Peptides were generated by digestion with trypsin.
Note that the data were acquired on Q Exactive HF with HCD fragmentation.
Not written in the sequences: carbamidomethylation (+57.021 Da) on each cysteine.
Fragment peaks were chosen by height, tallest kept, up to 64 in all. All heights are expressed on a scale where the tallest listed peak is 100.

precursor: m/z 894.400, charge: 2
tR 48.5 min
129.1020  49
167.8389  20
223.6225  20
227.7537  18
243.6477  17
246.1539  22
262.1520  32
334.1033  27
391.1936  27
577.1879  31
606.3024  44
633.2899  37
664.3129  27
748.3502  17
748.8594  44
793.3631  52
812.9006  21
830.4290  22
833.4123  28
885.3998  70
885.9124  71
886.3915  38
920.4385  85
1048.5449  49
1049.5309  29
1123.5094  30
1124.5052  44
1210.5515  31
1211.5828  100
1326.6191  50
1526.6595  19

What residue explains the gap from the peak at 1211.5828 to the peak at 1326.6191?
The interval measures 115.0363 and matches aspartate (D), residue mass 115.0269.

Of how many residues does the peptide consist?
It contains 16 residues.

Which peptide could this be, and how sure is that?
SDMQDYKSSLGNAESR
Probability: 0.99

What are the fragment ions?
* 262.1520 = y2
* 334.1033 = b3
* 391.1936 = y3
* 577.1879 = b5
* 606.3024 = y11(2+)
* 633.2899 = y6
* 793.3631 = y14(2+)
* 833.4123 = y8
* 885.3998 = p-18(2+)
* 920.4385 = y9
* 1048.5449 = y10
* 1211.5828 = y11
* 1326.6191 = y12
* 1526.6595 = b14